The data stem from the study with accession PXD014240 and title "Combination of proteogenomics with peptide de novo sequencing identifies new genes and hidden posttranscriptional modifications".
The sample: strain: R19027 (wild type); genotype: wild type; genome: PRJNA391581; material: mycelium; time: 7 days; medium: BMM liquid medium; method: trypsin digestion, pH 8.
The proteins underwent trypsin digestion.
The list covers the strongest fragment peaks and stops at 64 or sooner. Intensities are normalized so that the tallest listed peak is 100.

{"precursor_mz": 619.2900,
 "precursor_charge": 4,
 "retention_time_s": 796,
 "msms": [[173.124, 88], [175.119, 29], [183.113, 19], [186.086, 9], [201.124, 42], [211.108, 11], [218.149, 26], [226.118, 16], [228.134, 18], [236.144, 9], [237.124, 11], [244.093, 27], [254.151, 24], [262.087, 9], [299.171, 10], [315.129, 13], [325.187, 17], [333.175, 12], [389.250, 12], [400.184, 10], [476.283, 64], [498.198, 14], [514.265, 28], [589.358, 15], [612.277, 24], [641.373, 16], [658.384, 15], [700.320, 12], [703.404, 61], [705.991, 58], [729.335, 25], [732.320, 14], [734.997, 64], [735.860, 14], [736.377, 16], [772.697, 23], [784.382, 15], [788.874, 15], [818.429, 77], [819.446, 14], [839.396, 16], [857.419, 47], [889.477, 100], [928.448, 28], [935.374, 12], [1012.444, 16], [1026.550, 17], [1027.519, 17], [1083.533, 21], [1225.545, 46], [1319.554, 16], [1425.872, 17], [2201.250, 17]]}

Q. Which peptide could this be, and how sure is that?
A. ASLSGEDHTNGHANGHADNLSTLR
Probability: 0.99

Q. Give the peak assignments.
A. 889.477 y8, 818.429 y7, 734.997 y21³⁺, 476.283 y4, 703.404 y6, 705.991 y20³⁺, 201.124 int(SL), 175.119 y1, 254.151 b3-H2O, 772.697 y22³⁺, 1083.533 y10, 183.113 int(SL-H2O), 228.134 int(NL), 1026.550 y9, 839.396 y16²⁺, 1012.444 b10, 788.874 y15²⁺, 589.358 y5, 498.198 b10-NH3²⁺, 389.250 y3, 186.086 int(AN)

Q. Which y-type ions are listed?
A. y1, y3, y4, y5, y6, y7, y8, y9, y10, y15, y16, y20, y21 and y22.